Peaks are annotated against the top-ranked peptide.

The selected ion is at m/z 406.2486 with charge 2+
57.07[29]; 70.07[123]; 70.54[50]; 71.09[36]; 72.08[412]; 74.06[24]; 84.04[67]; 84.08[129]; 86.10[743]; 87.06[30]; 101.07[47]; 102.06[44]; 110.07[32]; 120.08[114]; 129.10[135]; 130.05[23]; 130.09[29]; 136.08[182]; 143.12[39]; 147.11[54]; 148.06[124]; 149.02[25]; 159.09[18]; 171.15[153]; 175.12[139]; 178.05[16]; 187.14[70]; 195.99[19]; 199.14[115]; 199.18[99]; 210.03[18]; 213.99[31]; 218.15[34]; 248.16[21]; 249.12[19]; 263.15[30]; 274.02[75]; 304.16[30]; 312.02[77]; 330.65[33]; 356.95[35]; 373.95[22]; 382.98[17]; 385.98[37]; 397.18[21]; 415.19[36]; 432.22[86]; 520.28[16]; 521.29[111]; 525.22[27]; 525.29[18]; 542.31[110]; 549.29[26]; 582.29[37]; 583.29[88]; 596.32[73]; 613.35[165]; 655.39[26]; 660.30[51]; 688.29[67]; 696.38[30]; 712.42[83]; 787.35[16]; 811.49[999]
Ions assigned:
imm(P) 70.07
imm(V) 72.08
imm(N) 87.06
a2 171.15
y1 175.12
b2 199.14
y4-NH3²⁺ 263.15
y4 542.31
y5-NH3 596.32
y5 613.35
y6 712.42
p 811.49
Candidates, best first:
- VVAPNRR | fairly confident
PTMs: none | Monoisotopic mass: 810.4824 Da | Mass error: +0.3 ppm | Bonds covered: 4 of 6 | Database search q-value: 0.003 | Measured neutral mass: 810.483 Da | Peptide ends: one end was not made by the enzyme

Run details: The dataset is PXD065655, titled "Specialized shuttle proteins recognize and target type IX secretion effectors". Taxonomy: Flavobacterium johnsoniae. Recorded for this sample: strain: CJ1827 (streptomycin-resistant derivative of ATCC 17061); material: cell lysate; medium: Casitone Yeast Extract (CYE); extract: anti-GFP co-immunoprecipitation after DSSO cross-linking. Protein cleavage by trypsin. Instrument | Q Exactive Plus. Peaks come from MaxQuant's processed lists, in which most multiply charged fragments are given as 1+.